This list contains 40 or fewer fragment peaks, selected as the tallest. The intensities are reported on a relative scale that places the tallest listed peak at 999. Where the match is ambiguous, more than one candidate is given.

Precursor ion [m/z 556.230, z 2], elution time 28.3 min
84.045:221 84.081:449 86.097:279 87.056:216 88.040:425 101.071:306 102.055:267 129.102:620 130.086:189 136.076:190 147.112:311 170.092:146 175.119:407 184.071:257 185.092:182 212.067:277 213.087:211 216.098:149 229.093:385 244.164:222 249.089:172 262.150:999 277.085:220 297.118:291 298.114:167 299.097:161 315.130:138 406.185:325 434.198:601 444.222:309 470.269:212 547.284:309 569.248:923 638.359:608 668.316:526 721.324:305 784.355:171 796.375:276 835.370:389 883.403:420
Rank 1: M[+15.9949]ENC[+71.0371]LGDSR
Confidence in the match: 90%
Chemical formula: C41H70N14O18S2
Precursor neutral mass: 1110.445 Da
Residues whose order the peaks leave open: M1-E2, G6-D7
Fragment assignments:
84.045	immonium E-H2O
86.097	immonium L/I
87.056	immonium N
88.040	immonium D
102.055	immonium E
175.119	y1
213.087	b2-CH4SO
249.089	a2
262.150	y2
277.085	b2
434.198	y4
547.284	y5
721.324	y6
835.370	y7

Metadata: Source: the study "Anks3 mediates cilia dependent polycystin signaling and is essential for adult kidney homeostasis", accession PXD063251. Sample species: Mus musculus. Sample details: strain: Pkd1 flox/flox; Pax8rtTA; TetOCre; material: primary kidney cell culture; extract: anti-Anks3 immunoprecipitate, 75 kDa gel band. The enzyme used for digestion was trypsin. Recorded on Q Exactive Plus.